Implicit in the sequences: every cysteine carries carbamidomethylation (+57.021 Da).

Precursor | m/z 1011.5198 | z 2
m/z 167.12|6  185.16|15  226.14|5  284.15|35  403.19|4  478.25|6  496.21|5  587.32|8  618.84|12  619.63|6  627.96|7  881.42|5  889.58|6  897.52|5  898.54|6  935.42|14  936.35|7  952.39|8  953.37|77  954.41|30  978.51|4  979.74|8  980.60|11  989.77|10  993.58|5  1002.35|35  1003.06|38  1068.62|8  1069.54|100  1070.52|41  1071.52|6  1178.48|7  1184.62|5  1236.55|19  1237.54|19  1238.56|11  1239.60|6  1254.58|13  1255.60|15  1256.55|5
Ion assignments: no ion series assigned
Proposed peptides: none found

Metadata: Organism: Homo sapiens. MS instrument: Orbitrap Fusion. MS2 resolution: low (0.5 m/z tolerance).